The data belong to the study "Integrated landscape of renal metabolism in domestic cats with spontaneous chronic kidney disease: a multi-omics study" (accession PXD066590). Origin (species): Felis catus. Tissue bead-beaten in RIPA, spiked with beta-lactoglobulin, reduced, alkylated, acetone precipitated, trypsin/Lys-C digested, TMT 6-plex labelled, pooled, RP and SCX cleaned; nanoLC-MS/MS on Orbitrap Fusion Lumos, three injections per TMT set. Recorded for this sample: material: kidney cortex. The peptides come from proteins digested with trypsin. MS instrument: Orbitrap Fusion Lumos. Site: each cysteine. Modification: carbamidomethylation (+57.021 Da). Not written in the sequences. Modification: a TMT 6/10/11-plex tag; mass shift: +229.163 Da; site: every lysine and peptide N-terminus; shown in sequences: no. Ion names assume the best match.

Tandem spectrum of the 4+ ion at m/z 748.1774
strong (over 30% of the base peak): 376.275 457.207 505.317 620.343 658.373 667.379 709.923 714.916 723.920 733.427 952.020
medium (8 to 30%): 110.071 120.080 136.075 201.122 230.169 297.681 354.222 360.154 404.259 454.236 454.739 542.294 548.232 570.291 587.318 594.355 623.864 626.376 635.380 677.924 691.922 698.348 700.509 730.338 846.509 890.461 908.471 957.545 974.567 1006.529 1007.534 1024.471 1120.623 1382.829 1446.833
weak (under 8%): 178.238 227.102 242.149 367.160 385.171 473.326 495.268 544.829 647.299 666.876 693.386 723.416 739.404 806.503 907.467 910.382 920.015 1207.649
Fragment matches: b10++ = 723.920, internal PPFD = 457.207, y4 = 733.427, y3 = 620.343, b9++ = 667.379, b14++ = 952.020, y2 = 505.317, b10-H2O++ = 714.916, y1 = 376.275, b9-H2O++ = 658.373, y5 = 846.509, intact tag = 230.169, b10 = 1446.833, internal PPFDIQ = 698.348, internal PFD = 360.154, b8++ = 623.864, immonium F = 120.080, b2 = 700.509, b17-NH3++ = 1120.623, y6 = 974.567, internal PPFDI = 570.291, y6-NH3 = 957.545, internal SI = 201.122, b10-CH4SO = 1382.829, b6++ = 544.829, internal IQ = 242.149
Matches: {"IKPGSM(ox)GTSIPPFDIQIIDEK": 0.99}
Mods: oxidation on M6 | Chemical formula: C127[13C]12H228N27[15N]3O39S | Calculated mass: 2988.6814 Da | Explained intensity: 66% | Cleavages seen: 12 of 20 | Protein match: medium-chain acyl-CoA ligase (ACSM1, A0ABI7Z394) | Taxon: Felis catus | Precursor neutral mass: 2988.680 Da | Stretches of unproven order: I1-K2, P3-M6, G7-T8, P11-D14